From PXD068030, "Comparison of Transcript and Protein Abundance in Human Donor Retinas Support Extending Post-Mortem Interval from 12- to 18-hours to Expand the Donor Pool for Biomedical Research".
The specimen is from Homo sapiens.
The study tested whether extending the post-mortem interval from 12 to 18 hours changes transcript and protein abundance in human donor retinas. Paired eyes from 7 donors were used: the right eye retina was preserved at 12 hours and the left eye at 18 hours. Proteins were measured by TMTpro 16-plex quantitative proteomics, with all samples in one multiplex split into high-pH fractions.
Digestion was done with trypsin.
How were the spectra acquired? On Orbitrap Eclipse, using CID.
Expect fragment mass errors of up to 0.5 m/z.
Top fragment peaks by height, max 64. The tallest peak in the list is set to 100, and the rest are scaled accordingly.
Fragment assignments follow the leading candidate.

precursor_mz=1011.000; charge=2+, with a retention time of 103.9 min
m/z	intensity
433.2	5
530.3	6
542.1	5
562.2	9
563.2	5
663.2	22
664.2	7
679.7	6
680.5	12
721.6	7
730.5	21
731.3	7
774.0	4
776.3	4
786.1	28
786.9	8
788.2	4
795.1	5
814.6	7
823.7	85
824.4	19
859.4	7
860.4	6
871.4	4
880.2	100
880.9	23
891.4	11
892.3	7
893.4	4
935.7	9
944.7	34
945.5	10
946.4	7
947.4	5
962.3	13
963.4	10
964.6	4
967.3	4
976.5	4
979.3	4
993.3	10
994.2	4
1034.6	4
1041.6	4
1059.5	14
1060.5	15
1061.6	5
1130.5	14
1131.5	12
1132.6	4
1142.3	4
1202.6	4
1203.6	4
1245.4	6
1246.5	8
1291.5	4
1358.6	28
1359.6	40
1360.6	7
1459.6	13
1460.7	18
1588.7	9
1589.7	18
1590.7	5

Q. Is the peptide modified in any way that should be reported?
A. Yes: a TMTpro tag on the N-terminus.

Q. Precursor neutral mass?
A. Subtract 1.00728 from the m/z and multiply the result by 2: 2019.985 Da.

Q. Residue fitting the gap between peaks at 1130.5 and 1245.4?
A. Observed difference: 114.9. Matching residue: aspartate (D). Residue mass: 115.0.

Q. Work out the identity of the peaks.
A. y4 at 433.2, y5 +E at 562.2, y6 +T at 663.2, y7 +L at 776.3, y8 +D at 891.4, y9 +A at 962.3, y12 +ESI at 1291.5, b3 +[TMTpro]-YYV at 730.5, b4 +E at 859.4, b5 +S at 946.4, b6 +I at 1059.5, b7 +A at 1130.5, b8 +D at 1245.4, b9 +L at 1358.6, b10 +T at 1459.6, b11 +E at 1588.7, b6-H2O at 1041.6, y6+i at 664.2, y8+i at 892.3, b5+i at 947.4, y9+i at 963.4, b7+i at 1131.5

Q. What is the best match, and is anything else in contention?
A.
  [TMTpro]-YYVESIADLTEGLED (confident)

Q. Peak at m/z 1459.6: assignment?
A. The peak at m/z 1459.6 is b10: the first 10 residues (YYVESIADLT), charge 1+.

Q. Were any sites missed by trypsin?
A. The peptide contains none.

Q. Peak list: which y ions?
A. y4, y5, y6, y7, y8, y9 and y12.

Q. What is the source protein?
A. Bargin (BARGIN, Q6ZT62), residues 663 to 677 (shared; other genes: 1).